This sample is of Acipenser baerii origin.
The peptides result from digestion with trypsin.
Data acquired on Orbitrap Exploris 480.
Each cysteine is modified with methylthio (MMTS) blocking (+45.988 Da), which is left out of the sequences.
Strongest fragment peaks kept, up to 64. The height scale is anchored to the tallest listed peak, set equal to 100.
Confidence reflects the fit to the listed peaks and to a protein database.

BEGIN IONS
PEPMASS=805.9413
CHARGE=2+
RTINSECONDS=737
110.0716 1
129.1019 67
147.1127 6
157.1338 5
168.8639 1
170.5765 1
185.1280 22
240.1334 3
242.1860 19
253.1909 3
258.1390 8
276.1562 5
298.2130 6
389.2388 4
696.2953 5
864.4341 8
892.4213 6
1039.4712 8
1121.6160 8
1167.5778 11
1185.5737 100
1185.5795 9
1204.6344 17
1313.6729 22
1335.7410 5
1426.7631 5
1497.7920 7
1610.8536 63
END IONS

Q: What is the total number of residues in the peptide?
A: 15 amino acid residues.

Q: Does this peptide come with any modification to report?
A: None to report.

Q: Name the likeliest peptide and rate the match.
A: IALKPSHSSEATIEK (0.99)

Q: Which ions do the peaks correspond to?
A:
imm(H): 110.07
y1-H2O: 129.10
y1: 147.11
a2: 157.13
b2: 185.13
int LK: 242.19
y2: 276.16
b3: 298.21
y3: 389.24
y8: 864.43
b11: 1121.62
y11-H2O: 1167.58
y11: 1185.57
b12-H2O: 1204.63
y12: 1313.67
b13: 1335.74
y13: 1426.76
y14: 1497.79

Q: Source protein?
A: Vitellogenin (E1AW13), residues 1015 to 1029; the same sequence is also encoded elsewhere (other genes: 1).